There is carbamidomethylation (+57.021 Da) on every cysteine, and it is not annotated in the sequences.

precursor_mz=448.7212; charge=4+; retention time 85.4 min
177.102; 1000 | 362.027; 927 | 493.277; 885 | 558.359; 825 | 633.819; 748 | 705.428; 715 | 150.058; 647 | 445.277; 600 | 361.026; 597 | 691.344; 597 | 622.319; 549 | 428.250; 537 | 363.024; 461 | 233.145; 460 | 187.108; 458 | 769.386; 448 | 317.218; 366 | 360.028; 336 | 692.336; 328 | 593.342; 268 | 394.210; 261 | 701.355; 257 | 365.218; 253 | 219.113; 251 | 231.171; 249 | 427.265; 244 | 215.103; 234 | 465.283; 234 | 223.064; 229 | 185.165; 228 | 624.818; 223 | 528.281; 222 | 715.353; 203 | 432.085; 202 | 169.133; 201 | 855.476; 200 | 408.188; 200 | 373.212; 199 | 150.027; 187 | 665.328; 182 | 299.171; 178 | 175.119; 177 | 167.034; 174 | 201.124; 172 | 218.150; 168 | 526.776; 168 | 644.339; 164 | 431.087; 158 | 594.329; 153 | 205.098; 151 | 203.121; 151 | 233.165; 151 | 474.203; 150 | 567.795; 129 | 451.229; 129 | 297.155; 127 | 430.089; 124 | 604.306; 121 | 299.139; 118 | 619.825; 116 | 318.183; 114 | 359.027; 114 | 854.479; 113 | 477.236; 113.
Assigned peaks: 150.058 y1 +M; 215.103 b2 +DV; 451.229 b4 +VH; 633.819 b12++; 715.353 b13++ +Y; 477.236 b13+++; 567.795 b11-H2O++; 624.818 b12-H2O++; 187.108 a2
Proposed sequence: DVVHGVHIHGTNYNVM
ID confidence: toss-up

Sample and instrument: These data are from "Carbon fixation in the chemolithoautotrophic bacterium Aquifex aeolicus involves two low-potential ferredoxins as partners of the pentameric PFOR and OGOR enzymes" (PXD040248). The sample was sourced from Aquifex aeolicus. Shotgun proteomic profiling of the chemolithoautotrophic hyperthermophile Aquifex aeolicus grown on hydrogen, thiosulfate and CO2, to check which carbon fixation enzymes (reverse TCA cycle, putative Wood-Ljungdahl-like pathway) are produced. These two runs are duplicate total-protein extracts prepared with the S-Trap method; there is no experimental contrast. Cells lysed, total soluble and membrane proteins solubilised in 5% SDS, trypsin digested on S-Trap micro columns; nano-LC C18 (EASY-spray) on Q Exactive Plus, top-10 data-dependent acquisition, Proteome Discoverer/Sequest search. Recorded for this sample: strain: VF5; material: cells; medium: SME mineral medium with thiosulfate under H2/CO2; time: late exponential phase; extract: total protein extract (5% SDS), S-Trap digestion. Proteins were subjected to digestion with trypsin. The fragments were produced by HCD.